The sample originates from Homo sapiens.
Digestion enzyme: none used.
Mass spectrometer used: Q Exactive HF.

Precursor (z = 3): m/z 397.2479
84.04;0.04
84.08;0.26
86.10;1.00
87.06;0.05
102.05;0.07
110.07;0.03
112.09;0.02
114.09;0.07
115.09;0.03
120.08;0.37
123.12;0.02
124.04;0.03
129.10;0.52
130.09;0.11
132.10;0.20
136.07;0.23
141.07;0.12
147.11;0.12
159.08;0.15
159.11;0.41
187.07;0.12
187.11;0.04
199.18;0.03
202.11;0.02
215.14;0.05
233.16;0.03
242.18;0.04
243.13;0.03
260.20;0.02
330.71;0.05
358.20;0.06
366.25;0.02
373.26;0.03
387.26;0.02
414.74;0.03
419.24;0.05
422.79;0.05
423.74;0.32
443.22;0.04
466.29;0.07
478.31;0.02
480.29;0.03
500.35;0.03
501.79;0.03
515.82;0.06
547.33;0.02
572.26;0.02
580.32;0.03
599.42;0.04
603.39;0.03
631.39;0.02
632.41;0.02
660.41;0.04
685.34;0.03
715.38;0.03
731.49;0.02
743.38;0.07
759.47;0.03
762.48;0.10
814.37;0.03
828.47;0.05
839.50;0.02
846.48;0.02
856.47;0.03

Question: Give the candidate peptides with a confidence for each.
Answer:
1) GELKYVRIVL, probability 0.99

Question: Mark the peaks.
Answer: 132.10 y1; 500.35 y4; 599.42 y5; 762.48 y6; 187.07 b2; 846.48 b7; 423.74 b7 2+; 114.09 y1-H2O; 828.47 b7-H2O; 414.74 b7-H2O 2+; 159.08 a2; 215.14 int EL-CO; 242.18 int LK; 243.13 int EL; 419.24 int YVR; 547.33 int KYVR; 84.04 immonium E-H2O; 84.08 immonium K-NH3; 86.10 immonium L/I; 102.05 immonium E; 112.09 immonium R-NH3; 136.07 immonium Y

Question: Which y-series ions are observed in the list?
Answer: y1, y4, y5 and y6.